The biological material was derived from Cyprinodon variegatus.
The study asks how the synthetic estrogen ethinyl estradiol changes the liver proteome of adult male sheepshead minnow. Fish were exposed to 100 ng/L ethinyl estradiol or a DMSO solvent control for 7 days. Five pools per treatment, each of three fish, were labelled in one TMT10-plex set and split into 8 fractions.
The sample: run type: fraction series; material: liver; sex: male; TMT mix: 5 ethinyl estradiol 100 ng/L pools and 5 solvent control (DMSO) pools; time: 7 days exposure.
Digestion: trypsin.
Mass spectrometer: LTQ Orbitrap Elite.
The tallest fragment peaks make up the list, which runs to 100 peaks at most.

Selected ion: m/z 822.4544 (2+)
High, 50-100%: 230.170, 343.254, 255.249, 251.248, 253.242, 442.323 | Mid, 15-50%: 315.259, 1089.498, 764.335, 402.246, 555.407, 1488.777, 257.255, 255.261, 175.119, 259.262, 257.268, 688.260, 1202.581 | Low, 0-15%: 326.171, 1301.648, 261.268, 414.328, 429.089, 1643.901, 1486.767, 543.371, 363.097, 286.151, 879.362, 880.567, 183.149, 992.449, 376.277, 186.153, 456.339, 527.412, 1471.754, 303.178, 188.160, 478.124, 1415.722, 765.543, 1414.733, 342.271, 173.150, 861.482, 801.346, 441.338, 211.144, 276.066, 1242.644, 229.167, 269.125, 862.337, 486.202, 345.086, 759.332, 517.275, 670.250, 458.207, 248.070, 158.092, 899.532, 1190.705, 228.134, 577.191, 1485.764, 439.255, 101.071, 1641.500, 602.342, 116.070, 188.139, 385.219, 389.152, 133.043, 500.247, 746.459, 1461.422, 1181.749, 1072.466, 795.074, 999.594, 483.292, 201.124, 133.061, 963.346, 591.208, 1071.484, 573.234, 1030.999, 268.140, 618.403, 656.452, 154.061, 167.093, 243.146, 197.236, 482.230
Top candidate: [+229.1629]-LVLPLDC[+57.0215]SDVQR, 99%
Chemical formula: C68[13C]4H123N18[15N]O22S; Intensity explained: 54%; Cleavages seen: 10 of 11; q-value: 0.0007; Species: Cyprinodon variegatus; Residues the ladder does not order: C7-S8
Identified fragments: 101.071 -> immonium Q; 133.043 -> immonium C(cam); 158.092 -> y1-NH3; 175.119 -> y1; 230.170 -> tag ion; 286.151 -> y2-NH3; 303.178 -> y2; 315.259 -> a1; 326.171 -> int PLD; 343.254 -> b1; 345.086 -> int DC[+57.0215]S-H2O; 363.097 -> int DC[+57.0215]S; 385.219 -> y3-NH3; 389.152 -> int LDC[+57.0215]; 402.246 -> y3; 414.328 -> a2; 439.255 -> int LPLD; 442.323 -> b2; 478.124 -> int DC[+57.0215]SD; 486.202 -> int PLDC[+57.0215]; 500.247 -> y4-NH3; 517.275 -> y4; 527.412 -> a3; 555.407 -> b3; 573.234 -> int PLDC[+57.0215]S; 688.260 -> int PLDC[+57.0215]SD; 764.335 -> y6; 765.543 -> b5; 862.337 -> y7-NH3; 879.362 -> y7; 880.567 -> b6; 992.449 -> y8; 1071.484 -> y9-H2O; 1072.466 -> y9-NH3; 1089.498 -> y9; 1202.581 -> y10; 1301.648 -> y11; 1643.901 -> prec